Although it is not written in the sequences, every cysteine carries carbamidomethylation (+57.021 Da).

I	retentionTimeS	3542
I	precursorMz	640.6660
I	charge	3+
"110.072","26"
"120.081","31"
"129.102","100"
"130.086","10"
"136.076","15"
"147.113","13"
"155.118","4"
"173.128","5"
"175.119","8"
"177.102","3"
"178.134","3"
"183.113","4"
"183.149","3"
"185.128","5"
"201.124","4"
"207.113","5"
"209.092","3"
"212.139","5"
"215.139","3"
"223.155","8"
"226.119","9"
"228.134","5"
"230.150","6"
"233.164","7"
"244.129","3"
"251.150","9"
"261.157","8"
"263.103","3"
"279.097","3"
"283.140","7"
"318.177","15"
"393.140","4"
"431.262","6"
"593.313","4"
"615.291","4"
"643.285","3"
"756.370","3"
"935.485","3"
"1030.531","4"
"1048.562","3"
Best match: TKYDNLHLEDLFIGNK (very high)
Modifications: none | Precursor mass error: -1.4 ppm | Organism: Homo sapiens | Precursor neutral mass: 1918.976 Da | Stretches of unproven order: T1-K2, Y3-L6, E9-D10, L11-F12
Marked peaks: 129.102 -> y1-H2O | 120.081 -> immonium F | 110.072 -> immonium H | 136.076 -> immonium Y | 318.177 -> y3 | 147.113 -> y1 | 130.086 -> y1-NH3 | 251.150 -> int(LH) | 261.157 -> y2 | 223.155 -> int(LH-CO) | 431.262 -> y4 | 230.150 -> b2 | 212.139 -> b2-H2O | 228.134 -> int(NL) | 615.291 -> b10^2 | 593.313 -> y10^2 | 393.140 -> int(YDN) | 279.097 -> int(YD) | 1048.562 -> y9 | 935.485 -> y8 | 244.129 -> y2-NH3

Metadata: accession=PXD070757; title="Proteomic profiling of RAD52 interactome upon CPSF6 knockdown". The sample was obtained from Homo sapiens. Cells lysed in HEPES/Triton buffer, anti-FLAG M2 agarose immunoprecipitation, SDS elution, short SDS-PAGE run, in-gel trypsin digestion, nanoLC-MS/MS on Q Exactive. Conditions of this sample: strain: HEK293T; material: cells; genotype: control shRNA; treatment: RAD52-FLAG bait; extract: anti-FLAG immunoprecipitation. Protein digestion was performed with trypsin. The mass spectrometer used was Q Exactive, with HCD as the fragmentation method.